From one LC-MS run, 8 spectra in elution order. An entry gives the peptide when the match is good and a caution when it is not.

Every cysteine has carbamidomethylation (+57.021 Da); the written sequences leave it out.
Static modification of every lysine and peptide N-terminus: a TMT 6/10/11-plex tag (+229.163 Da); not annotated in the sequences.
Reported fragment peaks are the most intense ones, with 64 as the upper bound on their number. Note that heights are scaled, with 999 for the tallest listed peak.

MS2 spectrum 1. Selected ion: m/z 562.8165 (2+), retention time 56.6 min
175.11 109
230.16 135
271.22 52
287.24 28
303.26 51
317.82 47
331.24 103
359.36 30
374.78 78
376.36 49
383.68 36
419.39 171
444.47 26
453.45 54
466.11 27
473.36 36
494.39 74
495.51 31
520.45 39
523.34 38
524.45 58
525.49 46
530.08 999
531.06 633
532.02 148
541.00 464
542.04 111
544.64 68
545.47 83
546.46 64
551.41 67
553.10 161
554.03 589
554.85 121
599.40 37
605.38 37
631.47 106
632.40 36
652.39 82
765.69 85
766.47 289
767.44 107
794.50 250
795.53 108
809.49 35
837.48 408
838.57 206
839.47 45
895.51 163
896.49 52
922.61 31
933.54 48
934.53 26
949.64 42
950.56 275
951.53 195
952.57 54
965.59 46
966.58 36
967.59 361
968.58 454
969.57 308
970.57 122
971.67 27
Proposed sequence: TYGTNAIR - 99%
Bonds covered: 7 of 7; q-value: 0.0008; Order not shown by the fragments: none
Explained peaks: 175.11 y1, 359.36 y3, 473.36 y4, 631.47 y6, 794.50 y7, 331.24 b1, 494.39 b2, 551.41 b3, 652.39 b4, 766.47 b5, 837.48 b6, 950.56 b7, 271.22 y2-NH3, 933.54 b7-NH3, 303.26 a1, 523.34 a3, 809.49 a6, 922.61 a7, 554.03 precursor-H2O++, 495.51 b2 13C, 632.40 y6 13C, 767.44 b5 13C, 795.53 y7 13C, 838.57 b6 13C, 934.53 b7-NH3 13C, 951.53 b7 13C

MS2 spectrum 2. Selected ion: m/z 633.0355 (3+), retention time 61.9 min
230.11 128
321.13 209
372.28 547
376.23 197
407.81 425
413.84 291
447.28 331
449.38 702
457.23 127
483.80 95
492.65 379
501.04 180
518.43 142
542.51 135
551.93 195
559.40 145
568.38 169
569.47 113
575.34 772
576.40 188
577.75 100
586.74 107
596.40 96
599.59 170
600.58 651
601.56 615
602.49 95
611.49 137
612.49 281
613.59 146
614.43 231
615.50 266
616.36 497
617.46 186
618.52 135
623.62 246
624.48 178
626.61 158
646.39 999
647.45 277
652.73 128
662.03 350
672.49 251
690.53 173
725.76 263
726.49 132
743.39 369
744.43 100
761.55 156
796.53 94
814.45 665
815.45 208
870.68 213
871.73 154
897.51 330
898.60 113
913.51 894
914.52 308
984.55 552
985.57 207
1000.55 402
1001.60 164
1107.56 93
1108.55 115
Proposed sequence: SQGGIAAVSAT(-h2o)PAGAAK - 90%
Bonds covered: 11 of 16; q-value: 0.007; Order not shown by the fragments: S1-G4, T11-P12
Explained peaks: 376.23 y1, 447.28 y2, 518.43 y3, 575.34 y4, 646.39 y5, 413.84 y7++, 897.51 y8, 449.38 y8++, 984.55 y9, 492.65 y9++, 542.51 y10++, 559.40 b4, 672.49 b5, 814.45 b7, 913.51 b8, 457.23 b8++, 1000.55 b9, 501.04 b9++, 626.61 b12++, 662.03 b13++, 690.53 b14++, 761.55 b16++, 796.53 b7-H2O, 372.28 y6++ or b6++, 577.75 y11++ or b11++, 743.39 b6 or y6, 576.40 y4 13C, 647.45 y5 13C, 815.45 b7 13C, 898.60 y8 13C, 914.52 b8 13C, 985.57 y9 13C, 1001.60 b9 13C

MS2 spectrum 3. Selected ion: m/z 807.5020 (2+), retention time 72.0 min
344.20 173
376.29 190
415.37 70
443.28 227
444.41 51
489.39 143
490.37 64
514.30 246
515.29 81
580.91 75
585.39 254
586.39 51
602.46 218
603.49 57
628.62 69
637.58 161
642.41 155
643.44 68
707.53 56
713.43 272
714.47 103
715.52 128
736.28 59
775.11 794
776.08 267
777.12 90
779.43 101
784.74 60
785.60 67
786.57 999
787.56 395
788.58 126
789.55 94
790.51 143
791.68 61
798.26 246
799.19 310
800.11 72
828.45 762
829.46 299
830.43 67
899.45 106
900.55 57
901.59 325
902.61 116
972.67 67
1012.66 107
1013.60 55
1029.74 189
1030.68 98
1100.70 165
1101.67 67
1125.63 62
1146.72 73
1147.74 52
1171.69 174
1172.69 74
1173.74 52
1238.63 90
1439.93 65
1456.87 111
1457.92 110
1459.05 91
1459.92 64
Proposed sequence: NVAAGAN(deam)AILLK - 99%
Bonds covered: 11 of 11; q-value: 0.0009; Order not shown by the fragments: none
Explained peaks: 376.29 y1, 489.39 y2, 602.46 y3, 715.52 y4, 786.57 y5, 901.59 y6, 972.67 y7, 1029.74 y8, 1100.70 y9, 1171.69 y10, 344.20 b1, 443.28 b2, 514.30 b3, 585.39 b4, 642.41 b5, 713.43 b6, 828.45 b7, 899.45 b8, 1125.63 b10, 1238.63 b11, 415.37 a2, 1012.66 b9 or y8-NH3, 444.41 b2 13C, 490.37 y2 13C, 515.29 b3 13C, 603.49 y3 13C, 643.44 b5 13C, 714.47 b6 13C, 787.56 y5 13C, 829.46 b7 13C, 900.55 b8 13C, 902.61 y6 13C, 1030.68 y8 13C, 1101.67 y9 13C, 1172.69 y10 13C

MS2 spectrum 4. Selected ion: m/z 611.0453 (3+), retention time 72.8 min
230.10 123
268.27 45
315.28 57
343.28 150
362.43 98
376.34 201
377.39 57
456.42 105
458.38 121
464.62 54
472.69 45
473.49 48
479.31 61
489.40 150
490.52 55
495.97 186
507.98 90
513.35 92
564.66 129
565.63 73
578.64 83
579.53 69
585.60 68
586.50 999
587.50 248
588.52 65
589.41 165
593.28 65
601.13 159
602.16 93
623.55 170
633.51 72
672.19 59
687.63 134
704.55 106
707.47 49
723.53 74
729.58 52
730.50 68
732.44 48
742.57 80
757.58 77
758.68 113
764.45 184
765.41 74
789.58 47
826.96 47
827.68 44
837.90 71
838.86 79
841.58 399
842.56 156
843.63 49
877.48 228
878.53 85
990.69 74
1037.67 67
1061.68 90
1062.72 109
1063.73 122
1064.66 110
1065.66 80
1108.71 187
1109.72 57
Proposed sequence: LN(deam)GLGGVPVAHPLK - 98%
Bonds covered: 9 of 13; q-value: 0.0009; Order not shown by the fragments: G3-G6, P8-V9
Explained peaks: 376.34 y1, 489.40 y2, 586.50 y3, 723.53 y4, 362.43 y4++, 990.69 y7, 495.97 y7++, 687.63 y12++, 343.28 b1, 458.38 b2, 742.57 b6, 841.58 b7, 1037.67 b9, 1108.71 b10, 623.55 b11++, 315.28 a1, 377.39 y1 13C, 490.52 y2 13C, 587.50 y3 13C, 842.56 b7 13C, 1109.72 b10 13C

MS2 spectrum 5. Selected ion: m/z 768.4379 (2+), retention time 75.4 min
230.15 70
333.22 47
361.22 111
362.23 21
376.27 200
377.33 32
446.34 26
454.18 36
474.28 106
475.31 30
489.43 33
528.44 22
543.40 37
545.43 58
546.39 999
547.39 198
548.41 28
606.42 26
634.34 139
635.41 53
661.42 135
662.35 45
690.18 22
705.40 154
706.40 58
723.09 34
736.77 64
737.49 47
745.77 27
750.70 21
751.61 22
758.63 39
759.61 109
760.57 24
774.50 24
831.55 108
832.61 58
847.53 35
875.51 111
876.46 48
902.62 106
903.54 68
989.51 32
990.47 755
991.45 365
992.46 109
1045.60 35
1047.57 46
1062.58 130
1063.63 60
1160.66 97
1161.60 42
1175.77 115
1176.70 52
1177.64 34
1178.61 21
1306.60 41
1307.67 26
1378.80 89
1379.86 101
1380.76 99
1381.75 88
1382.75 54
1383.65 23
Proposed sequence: MLCAGIDGIK - 99%
Bonds covered: 9 of 9; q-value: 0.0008; Order not shown by the fragments: none
Explained peaks: 376.27 y1, 489.43 y2, 546.39 y3, 661.42 y4, 774.50 y5, 831.55 y6, 902.62 y7, 1062.58 y8, 1175.77 y9, 361.22 b1, 474.28 b2, 634.34 b3, 705.40 b4, 875.51 b6, 990.47 b7, 1047.57 b8, 1160.66 b9, 528.44 y3-H2O, 1045.60 y8-NH3, 333.22 a1, 446.34 a2, 606.42 a3, 847.53 a6, 759.61 precursor-H2O++, 362.23 b1 13C, 377.33 y1 13C, 475.31 b2 13C, 547.39 y3 13C, 635.41 b3 13C, 662.35 y4 13C, 706.40 b4 13C, 832.61 y6 13C, 876.46 b6 13C, 903.54 y7 13C, 991.45 b7 13C, 1063.63 y8 13C, 1161.60 b9 13C, 1176.70 y9 13C

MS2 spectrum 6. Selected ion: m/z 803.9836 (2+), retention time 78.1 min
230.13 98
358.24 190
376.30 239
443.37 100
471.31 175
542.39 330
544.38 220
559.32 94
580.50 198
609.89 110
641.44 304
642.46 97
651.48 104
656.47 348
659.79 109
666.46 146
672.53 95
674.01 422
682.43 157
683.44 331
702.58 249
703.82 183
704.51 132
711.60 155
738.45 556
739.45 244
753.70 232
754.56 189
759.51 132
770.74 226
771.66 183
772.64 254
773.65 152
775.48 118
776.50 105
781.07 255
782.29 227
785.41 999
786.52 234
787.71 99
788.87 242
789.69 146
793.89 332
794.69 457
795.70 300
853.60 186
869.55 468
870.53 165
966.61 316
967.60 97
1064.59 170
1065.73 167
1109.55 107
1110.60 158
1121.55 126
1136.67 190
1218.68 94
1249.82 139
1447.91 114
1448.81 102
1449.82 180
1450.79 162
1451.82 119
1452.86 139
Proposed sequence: QLAVLDSAGFK - 99%
Bonds covered: 9 of 10; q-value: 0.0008; Order not shown by the fragments: G9-F10
Explained peaks: 376.30 y1, 580.50 y3, 651.48 y4, 738.45 y5, 853.60 y6, 966.61 y7, 1136.67 y9, 1249.82 y10, 358.24 b1, 471.31 b2, 542.39 b3, 641.44 b4, 869.55 b6, 443.37 a2, 794.69 precursor-H2O++, 642.46 b4 13C, 739.45 y5 13C, 870.53 b6 13C, 967.60 y7 13C

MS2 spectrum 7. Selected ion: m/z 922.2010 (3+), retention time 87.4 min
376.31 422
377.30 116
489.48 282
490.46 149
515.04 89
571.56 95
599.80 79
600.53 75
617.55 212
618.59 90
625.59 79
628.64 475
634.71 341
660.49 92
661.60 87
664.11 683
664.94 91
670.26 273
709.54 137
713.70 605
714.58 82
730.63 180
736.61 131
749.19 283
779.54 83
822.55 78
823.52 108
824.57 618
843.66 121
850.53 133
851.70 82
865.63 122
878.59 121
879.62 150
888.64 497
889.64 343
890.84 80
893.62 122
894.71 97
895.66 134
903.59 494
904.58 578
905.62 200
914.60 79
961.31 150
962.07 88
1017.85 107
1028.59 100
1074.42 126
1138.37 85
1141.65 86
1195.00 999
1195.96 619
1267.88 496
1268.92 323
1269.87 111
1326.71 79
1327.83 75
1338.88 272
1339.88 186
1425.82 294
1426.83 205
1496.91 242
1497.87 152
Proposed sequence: SQSYGLYLGGAVAPQQALLQIK selected as M+1 - 98%
Bonds covered: 14 of 21; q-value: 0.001; Order not shown by the fragments: S1-L6, P14-Q16
Explained peaks: 376.31 y1, 489.48 y2, 617.55 y3, 730.63 y4, 843.66 y5, 914.60 y6, 1267.88 y9, 634.71 y9++, 1338.88 y10, 670.26 y10++, 865.63 b6, 1028.59 b7, 515.04 b7++, 1141.65 b8, 571.56 b8++, 599.80 b9++, 628.64 b10++, 1326.71 b11, 664.11 b11++, 1425.82 b12, 713.70 b12++, 1496.91 b13, 749.19 b13++, 961.31 b17++, 1017.85 b18++, 1074.42 b19++, 1138.37 b20++, 1195.00 b21++, 600.53 y3-NH3, 625.59 y9-H2O++, 377.30 y1 13C, 618.59 y3 13C, 1268.92 y9 13C, 1327.83 b11 13C, 1339.88 y10 13C, 1426.83 b12 13C, 1497.87 b13 13C

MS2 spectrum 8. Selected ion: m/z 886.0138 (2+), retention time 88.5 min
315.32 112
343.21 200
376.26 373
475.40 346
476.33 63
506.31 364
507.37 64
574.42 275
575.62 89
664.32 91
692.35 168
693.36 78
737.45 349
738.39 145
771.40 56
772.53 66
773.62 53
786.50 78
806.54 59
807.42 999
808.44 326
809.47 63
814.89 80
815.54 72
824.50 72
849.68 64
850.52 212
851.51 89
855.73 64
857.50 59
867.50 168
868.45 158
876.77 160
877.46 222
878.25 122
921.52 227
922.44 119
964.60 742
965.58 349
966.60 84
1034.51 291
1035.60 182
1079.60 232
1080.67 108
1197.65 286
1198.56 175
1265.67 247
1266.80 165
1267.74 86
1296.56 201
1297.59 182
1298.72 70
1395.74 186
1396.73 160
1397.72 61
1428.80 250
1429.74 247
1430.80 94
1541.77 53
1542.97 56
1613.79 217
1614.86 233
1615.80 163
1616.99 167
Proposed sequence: LYWN(deam)NLYVVK - 80%; alternatively LYWNN(deam)LYVVK - 20%
Localization is not certain.
Explained peaks (top candidate): 376.26 y1, 475.40 y2, 574.42 y3, 737.45 y4, 850.52 y5, 964.60 y6, 1079.60 y7, 1265.67 y8, 1428.80 y9, 343.21 b1, 506.31 b2, 692.35 b3, 807.42 b4, 921.52 b5, 1034.51 b6, 1197.65 b7, 1296.56 b8, 1395.74 b9, 315.32 a1, 664.32 a3, 476.33 y2 13C, 507.37 b2 13C, 575.62 y3 13C, 693.36 b3 13C, 738.39 y4 13C, 808.44 b4 13C, 851.51 y5 13C, 922.44 b5 13C, 965.58 y6 13C, 1035.60 b6 13C, 1080.67 y7 13C, 1198.56 b7 13C, 1266.80 y8 13C, 1297.59 b8 13C, 1396.73 b9 13C, 1429.74 y9 13C

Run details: The sample analysed here came from Synechococcus elongatus PCC 7942 = FACHB-805. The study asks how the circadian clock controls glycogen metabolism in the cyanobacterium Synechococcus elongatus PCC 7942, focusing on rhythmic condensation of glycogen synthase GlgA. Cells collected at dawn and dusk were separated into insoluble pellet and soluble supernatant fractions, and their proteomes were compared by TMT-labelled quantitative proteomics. Digestion was done with trypsin. Acquisition: CID on Orbitrap Fusion Lumos. Fragment m/z values are accurate only to about 0.5.